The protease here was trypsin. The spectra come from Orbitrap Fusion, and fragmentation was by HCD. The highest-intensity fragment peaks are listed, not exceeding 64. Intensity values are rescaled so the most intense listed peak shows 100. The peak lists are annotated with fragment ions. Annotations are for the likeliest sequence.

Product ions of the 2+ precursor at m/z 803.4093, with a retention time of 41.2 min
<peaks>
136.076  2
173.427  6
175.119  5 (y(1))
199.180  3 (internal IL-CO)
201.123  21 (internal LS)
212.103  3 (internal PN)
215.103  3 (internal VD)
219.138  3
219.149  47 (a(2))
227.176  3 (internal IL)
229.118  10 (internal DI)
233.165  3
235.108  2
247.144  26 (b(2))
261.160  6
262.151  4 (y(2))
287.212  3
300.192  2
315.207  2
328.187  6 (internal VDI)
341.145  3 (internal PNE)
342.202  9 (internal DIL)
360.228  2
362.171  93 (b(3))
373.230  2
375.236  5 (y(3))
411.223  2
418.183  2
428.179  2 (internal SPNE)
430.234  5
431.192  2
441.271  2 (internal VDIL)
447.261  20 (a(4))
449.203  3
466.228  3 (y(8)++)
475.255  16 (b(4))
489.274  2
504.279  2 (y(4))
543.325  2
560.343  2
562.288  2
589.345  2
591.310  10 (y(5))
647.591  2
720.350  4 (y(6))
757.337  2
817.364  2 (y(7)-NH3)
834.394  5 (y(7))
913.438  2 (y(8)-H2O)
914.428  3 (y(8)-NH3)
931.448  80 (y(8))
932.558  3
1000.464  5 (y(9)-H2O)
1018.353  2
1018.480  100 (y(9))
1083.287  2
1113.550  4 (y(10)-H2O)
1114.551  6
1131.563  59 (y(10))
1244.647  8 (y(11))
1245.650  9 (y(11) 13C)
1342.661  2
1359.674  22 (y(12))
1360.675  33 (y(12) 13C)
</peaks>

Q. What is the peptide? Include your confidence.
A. {"FVDILSPNESELSR": "firm, 99%"}